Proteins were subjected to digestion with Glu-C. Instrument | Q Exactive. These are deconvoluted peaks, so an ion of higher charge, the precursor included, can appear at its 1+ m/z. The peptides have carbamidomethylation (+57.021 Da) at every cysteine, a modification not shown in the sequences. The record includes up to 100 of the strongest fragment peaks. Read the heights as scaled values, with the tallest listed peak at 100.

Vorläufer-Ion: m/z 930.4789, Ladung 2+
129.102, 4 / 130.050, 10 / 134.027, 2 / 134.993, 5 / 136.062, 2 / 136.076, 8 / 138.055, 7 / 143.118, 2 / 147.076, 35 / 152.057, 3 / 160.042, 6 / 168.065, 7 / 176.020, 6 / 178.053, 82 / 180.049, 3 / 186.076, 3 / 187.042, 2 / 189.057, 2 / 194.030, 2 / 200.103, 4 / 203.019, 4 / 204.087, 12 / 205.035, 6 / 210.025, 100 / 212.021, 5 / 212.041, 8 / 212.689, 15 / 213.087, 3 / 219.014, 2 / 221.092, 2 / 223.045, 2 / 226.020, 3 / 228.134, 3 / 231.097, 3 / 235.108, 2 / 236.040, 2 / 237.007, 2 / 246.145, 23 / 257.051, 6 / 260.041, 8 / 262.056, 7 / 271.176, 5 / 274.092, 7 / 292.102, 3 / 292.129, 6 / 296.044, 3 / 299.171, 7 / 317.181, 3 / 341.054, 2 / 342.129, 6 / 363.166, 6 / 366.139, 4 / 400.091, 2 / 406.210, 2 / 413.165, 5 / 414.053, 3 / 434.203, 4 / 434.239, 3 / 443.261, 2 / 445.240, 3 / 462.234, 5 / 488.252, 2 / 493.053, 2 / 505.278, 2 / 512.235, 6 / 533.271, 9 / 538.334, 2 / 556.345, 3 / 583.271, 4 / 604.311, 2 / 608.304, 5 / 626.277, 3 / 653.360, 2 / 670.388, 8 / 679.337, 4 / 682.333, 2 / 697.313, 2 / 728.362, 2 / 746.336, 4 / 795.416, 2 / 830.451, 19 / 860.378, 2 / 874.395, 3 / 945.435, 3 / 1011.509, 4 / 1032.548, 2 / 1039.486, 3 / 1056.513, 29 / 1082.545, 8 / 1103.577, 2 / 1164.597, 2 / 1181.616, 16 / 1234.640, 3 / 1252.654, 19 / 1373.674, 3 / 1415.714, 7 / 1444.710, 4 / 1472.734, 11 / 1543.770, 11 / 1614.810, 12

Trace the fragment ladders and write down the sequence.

Taking the precursor at m/z 930.4789 with its charge of 2+, we get a neutral mass of 1858.943 Da.

y ladder as read from the C-terminus, with water plus a proton (19.018) as the base:
y1 147.076: +128.058 = Q
y2 246.145: +99.069 = V
y3 317.181: +71.036 = A
y ion 445.240: +128.059 = a mass that would fit Q, or A + G
y ion 608.304: +163.064 = Y
y ion 679.337: +71.033 = A
MH+ - last y ion: 1180.61 = an unread stretch

b fragments, read from the N-terminus, starting with one proton (1.007):
b2 228.134: +227.127 = a mass that would fit A + R, or L/I + N, or Q + V
b4 443.261: +215.127 = a mass that would fit K + S
b5 556.345: +113.084 = L/I
b6 670.388: +114.043 = N
b ion 1011.509: +341.121 = an unread stretch
b ion 1082.545: +71.036 = A
b ion 1181.616: +99.071 = V
b ion 1252.654: +71.038 = A
b ion 1415.714: +163.060 = Y
b ion 1472.734: +57.020 = G
b ion 1543.770: +71.036 = A
b ion 1614.810: +71.040 = A
(MH+ - H2O) less the final b ion: 227.13 = a mass that would fit A + R, or L/I + N, or Q + V

From these steps alone: {227.127}{215.127}LN{341.121}AVAYGAAVQ. Each L may be isoleucine.

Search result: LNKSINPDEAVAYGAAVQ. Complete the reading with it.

LN accounts for the 227.127 gap (calc. 227.127).
KS accounts for the 215.127 gap (calc. 215.127).
PDE accounts for the 341.121 gap (calc. 341.122).
The whole peptide comes to 1858.942 Da, against 1858.943 measured.

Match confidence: 0.99
Assignments: 147.076 y1+, 246.145 y2+, 1252.654 b12+, 1181.616 b11+, 1614.810 b16+, 1472.734 b14+, 1543.770 b15+, 130.050 y1-NH3+, 1082.545 b10+, 136.076 imm. Y, 670.388 b6+, 299.171 y3-H2O+, 1415.714 b13+, 342.129 int PDE, 363.166 int AYGA, 512.235 int PDEAV, 292.129 int AYG, 608.304 y6+, 413.165 int PDEA, 679.337 y7+, 583.271 int PDEAVA, 200.103 int GAA, 1011.509 b9+, 317.181 y3+, 445.240 y5+, 228.134 b2+, 1234.640 b12-H2O+, 556.345 b5+, 653.360 b6-NH3+, 1164.597 b11-NH3+, 443.261 b4+, 538.334 b5-H2O+, 728.362 b14-NH3++